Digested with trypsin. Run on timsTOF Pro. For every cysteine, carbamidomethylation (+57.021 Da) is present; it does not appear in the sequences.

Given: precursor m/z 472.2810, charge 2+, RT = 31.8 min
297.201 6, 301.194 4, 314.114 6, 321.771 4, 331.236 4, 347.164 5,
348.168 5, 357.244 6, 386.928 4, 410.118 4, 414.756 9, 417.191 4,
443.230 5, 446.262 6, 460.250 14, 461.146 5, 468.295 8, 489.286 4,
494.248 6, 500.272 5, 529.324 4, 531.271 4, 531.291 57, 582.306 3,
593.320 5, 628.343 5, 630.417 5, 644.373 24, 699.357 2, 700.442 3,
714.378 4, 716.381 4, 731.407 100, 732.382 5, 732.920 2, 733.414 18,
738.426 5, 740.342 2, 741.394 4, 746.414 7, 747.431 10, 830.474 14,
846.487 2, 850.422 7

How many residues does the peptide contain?
Number of residues: 9.

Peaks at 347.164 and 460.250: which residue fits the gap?
Observed difference: 113.086. Matching residue: leucine or isoleucine (L/I). Residue mass: 113.084.

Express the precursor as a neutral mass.
Neutral mass = 2 × (m/z − 1.00728) = 942.547 Da.

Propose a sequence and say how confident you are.
LVSIAIDGR
Probability: 0.99
Other possibilities: none close

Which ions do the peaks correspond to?
347.164 y3, 443.230 y4-NH3, 460.250 y4, 531.291 y5, 644.373 y6, 714.378 y7-NH3, 731.407 y7, 830.474 y8

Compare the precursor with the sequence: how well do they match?
Against the calculated m/z of 472.2822, the error is -2.5 ppm.